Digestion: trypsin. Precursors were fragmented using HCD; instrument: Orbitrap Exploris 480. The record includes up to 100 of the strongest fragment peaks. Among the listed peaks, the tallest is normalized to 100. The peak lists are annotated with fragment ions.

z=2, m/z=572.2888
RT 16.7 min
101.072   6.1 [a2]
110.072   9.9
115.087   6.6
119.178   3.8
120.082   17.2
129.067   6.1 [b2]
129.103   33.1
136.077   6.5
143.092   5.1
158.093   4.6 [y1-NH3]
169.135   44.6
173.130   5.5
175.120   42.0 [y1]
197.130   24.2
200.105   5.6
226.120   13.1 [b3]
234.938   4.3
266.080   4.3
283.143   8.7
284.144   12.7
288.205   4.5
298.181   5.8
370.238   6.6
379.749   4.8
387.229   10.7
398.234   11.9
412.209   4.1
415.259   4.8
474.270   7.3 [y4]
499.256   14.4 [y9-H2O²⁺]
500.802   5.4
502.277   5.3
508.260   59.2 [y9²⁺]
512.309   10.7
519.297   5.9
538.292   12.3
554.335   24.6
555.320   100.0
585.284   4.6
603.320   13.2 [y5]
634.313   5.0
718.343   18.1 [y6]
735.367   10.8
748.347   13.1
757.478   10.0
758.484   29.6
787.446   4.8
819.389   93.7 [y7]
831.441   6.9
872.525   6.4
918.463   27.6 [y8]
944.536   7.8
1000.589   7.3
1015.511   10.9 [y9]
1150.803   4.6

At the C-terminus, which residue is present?
Arginine [R].

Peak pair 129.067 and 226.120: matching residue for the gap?
Difference 97.053, in line with proline (P) (residue mass 97.053).

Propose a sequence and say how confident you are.
GAPVTDEIADR
Assignment confidence: very strong
Other contenders: none

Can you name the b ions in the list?
b2 and b3.

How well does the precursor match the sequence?
The deviation from the calculated m/z of 572.2857 is +5.5 ppm.